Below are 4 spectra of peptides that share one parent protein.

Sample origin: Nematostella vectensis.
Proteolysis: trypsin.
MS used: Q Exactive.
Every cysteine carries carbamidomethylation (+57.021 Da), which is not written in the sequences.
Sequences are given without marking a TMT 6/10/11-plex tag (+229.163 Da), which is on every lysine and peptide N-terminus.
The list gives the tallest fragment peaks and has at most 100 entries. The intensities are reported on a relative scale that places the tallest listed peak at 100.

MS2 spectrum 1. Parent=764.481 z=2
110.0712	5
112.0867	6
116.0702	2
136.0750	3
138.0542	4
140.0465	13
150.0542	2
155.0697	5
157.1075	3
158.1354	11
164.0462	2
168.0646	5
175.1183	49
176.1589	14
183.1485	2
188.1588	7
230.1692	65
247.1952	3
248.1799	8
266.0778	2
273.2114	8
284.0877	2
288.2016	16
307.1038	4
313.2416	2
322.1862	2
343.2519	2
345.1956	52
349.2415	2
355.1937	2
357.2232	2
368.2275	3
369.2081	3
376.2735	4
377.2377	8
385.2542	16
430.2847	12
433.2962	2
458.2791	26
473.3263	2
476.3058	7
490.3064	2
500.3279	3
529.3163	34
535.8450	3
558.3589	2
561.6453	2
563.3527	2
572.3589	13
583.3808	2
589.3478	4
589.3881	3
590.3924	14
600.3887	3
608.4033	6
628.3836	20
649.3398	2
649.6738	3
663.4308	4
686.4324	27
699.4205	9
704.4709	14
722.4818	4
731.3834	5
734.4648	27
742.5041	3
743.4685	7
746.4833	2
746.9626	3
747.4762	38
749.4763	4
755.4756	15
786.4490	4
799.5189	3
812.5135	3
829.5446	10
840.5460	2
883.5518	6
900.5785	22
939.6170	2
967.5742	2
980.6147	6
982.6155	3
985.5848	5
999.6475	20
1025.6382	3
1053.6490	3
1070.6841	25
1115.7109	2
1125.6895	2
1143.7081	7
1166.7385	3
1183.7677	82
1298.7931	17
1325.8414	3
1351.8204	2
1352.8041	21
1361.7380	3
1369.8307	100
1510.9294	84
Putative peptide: DLAVASKPLR [0.99]
Fragment matches:
  112.0867 immonium R-NH3
  157.1075 y1-H2O
  175.1183 y1
  230.1692 cleaved tag
  288.2016 y2
  345.1956 b1
  368.2275 y3-NH3
  385.2542 y3
  430.2847 a2
  458.2791 b2
  500.3279 y7++
  529.3163 b3
  535.8450 y8++
  563.3527 b7-H2O++
  572.3589 b7++
  583.3808 y9-H2O++
  600.3887 a4
  628.3836 b4
  699.4205 b5
  742.5041 y4
  755.4756 parent-H2O++
  786.4490 b6
  812.5135 y5-NH3
  829.5446 y5
  883.5518 y6-NH3
  900.5785 y6
  982.6155 y7-NH3
  999.6475 y7
  1053.6490 y8-NH3
  1070.6841 y8
  1115.7109 a7
  1125.6895 b7-H2O
  1143.7081 b7
  1166.7385 y9-NH3
  1183.7677 y9

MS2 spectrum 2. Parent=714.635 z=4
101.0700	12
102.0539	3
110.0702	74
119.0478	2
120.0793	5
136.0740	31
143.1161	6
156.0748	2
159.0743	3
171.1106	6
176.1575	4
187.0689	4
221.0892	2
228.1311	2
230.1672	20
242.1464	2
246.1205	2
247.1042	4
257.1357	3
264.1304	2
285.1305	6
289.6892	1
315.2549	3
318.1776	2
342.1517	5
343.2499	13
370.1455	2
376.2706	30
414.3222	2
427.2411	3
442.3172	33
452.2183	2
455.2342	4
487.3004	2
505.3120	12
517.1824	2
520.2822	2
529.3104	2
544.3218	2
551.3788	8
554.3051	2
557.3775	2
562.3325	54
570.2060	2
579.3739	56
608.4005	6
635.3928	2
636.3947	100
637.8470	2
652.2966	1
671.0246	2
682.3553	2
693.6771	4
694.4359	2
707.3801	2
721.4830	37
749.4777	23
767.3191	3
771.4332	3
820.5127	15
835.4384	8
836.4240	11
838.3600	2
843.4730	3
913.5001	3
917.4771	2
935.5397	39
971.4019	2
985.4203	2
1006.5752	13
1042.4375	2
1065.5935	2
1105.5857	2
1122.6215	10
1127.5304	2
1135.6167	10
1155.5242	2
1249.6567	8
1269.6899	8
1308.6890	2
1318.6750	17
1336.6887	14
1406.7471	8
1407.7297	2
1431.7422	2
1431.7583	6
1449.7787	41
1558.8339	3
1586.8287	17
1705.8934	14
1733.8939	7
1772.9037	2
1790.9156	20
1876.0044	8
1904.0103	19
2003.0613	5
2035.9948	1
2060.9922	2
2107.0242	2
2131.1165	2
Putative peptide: IVHGIADAENSIHFGLVQYGEK [0.99]
Fragment matches:
  101.0700 immonium Q
  102.0539 immonium E
  110.0702 immonium H
  120.0793 immonium F
  136.0740 immonium Y
  143.1161 GI-CO internal
  159.0743 AD-CO internal
  171.1106 GI internal
  187.0689 AD internal
  221.0892 YG internal
  228.1311 VQ internal
  230.1672 cleaved tag
  242.1464 GIA internal
  257.1357 HF-CO internal
  285.1305 HF internal
  315.2549 a1
  318.1776 FGL internal
  342.1517 HFG internal
  343.2499 b1
  376.2706 y1
  414.3222 a2
  442.3172 b2
  452.2183 NSIH internal
  455.2342 IHFG internal
  487.3004 y2-H2O
  505.3120 y2
  544.3218 y3-H2O
  551.3788 a3
  562.3325 y3
  579.3739 b3
  608.4005 a4
  636.3947 b4
  707.3801 y4-H2O
  721.4830 a5
  749.4777 b5
  820.5127 b6
  835.4384 y5-H2O
  836.4240 y5-NH3
  935.5397 b7
  1006.5752 b8
  1065.5935 y7
  1105.5857 y8-NH3
  1122.6215 y8
  1135.6167 b9
  1249.6567 b10
  1269.6899 y9
  1308.6890 a11
  1318.6750 b11-H2O
  1336.6887 b11
  1406.7471 y10
  1431.7583 b12-H2O
  1449.7787 b12
  1558.8339 a13
  1586.8287 b13
  1705.8934 a14
  1733.8939 b14
  1772.9037 b15-H2O
  1790.9156 b15
  1876.0044 a16
  1904.0103 b16
  2003.0613 b17
  2035.9948 y16
  2107.0242 y17
  2131.1165 b18

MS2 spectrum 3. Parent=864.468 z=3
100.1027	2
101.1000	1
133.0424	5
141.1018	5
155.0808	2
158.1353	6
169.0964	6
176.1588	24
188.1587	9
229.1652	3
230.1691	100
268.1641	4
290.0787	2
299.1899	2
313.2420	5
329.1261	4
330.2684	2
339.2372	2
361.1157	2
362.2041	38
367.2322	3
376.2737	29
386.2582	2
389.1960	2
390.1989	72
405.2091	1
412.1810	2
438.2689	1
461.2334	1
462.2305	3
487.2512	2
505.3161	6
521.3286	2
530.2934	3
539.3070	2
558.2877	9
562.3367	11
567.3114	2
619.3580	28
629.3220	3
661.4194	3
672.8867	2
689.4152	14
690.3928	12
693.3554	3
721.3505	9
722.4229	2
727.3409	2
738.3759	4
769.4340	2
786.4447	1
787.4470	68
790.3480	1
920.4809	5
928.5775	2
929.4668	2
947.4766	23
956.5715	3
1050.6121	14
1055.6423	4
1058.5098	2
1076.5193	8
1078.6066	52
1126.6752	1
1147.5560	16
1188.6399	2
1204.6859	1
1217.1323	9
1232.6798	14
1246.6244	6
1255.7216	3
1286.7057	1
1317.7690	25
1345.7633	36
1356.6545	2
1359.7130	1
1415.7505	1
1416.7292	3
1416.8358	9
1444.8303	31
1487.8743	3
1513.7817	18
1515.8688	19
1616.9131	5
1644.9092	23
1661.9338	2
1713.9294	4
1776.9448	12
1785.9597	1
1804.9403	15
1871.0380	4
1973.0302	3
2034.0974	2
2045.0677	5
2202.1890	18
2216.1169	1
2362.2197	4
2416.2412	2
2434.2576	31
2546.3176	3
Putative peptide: CPAYKPGLVAECPAGGEK [0.99]
Fragment matches:
  133.0424 immonium C(cam)
  141.1018 PA-CO internal
  155.0808 PG internal
  169.0964 PA internal
  230.1691 cleaved tag
  268.1641 PGL internal
  290.0787 EC internal
  329.1261 CPA internal
  361.1157 AEC internal
  362.2041 a1
  367.2322 PGLV internal
  376.2737 y1
  390.1989 b1
  412.1810 PAGGE internal
  438.2689 PGLVA internal
  487.2512 b2
  505.3161 y2
  521.3286 YK internal
  530.2934 a3
  558.2877 b3
  562.3367 y3
  567.3114 PGLVAE internal
  619.3580 y4
  689.4152 PAYK internal
  690.3928 y5
  693.3554 a4
  721.3505 b4
  769.4340 y6-H2O
  787.4470 y6
  929.4668 y7-H2O
  947.4766 y7
  1050.6121 a5
  1058.5098 y8-H2O
  1076.5193 y8
  1078.6066 b5
  1147.5560 y9
  1204.6859 a7
  1232.6798 b7
  1246.6244 y10
  1317.7690 a8
  1345.7633 b8
  1359.7130 y11
  1416.7292 y12
  1416.8358 a9
  1444.8303 b9
  1487.8743 a10
  1513.7817 y13
  1515.8688 b10
  1616.9131 a11
  1644.9092 b11
  1776.9448 a12
  1804.9403 b12
  1871.0380 y14
  1973.0302 b14
  2034.0974 y15
  2202.1890 y17
  2216.1169 b17

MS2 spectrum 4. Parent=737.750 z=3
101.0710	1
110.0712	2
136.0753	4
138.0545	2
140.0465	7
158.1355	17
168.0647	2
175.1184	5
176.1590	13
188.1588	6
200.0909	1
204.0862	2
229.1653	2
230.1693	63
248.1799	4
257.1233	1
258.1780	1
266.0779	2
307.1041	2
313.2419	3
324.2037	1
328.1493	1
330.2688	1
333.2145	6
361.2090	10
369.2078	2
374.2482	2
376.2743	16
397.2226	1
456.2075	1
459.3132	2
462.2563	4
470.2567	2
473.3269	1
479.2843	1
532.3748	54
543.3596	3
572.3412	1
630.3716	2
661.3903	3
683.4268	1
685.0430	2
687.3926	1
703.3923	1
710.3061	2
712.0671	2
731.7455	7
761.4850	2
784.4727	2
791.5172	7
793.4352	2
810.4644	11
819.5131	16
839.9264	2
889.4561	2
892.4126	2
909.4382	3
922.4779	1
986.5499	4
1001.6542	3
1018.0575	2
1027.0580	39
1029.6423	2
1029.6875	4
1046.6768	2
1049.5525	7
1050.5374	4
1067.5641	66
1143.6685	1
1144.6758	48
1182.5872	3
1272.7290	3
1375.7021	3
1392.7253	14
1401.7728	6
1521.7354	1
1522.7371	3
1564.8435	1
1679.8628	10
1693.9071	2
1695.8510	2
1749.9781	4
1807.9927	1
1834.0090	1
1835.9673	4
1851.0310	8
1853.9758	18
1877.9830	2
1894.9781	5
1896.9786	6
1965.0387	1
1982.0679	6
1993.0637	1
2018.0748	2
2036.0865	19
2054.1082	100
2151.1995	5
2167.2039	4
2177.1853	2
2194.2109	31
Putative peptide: MTKPLDQEYDRK [0.99]
Fragment matches:
  101.0710 immonium Q
  136.0753 immonium Y
  230.1693 cleaved tag
  258.1780 y2-NH3++
  324.2037 y3++
  333.2145 a1
  361.2090 b1
  376.2743 y1
  397.2226 y4-NH3++
  459.3132 TK internal
  462.2563 b2
  470.2567 y5++
  532.3748 y2
  630.3716 y3-NH3
  683.4268 KPLD internal
  731.7455 parent-H2O+++
  791.5172 a3
  793.4352 y4-NH3
  810.4644 y4
  819.5131 b3
  922.4779 y5-NH3
  1001.6542 a5
  1029.6423 b5
  1049.5525 y6-H2O
  1050.5374 y6-NH3
  1067.5641 y6
  1144.6758 b6
  1182.5872 y7
  1272.7290 b7
  1375.7021 y9-NH3
  1392.7253 y9
  1401.7728 b8
  1564.8435 b9
  1679.8628 b10
  1749.9781 y10
  1834.0090 y11-NH3
  1835.9673 b11
  1851.0310 y11

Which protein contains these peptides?
Uncharacterized protein (NEMVEDRAFT_v1g207976, A7S7G8).

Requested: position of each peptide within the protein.
CPAYKPGLVAECPAGGEK (61-78), IVHGIADAENSIHFGLVQYGEK (142-163), DLAVASKPLR (236-245), MTKPLDQEYDRK (618-629).

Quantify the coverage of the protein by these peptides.
The peptides include 62 of the 801 residues of the protein (8%).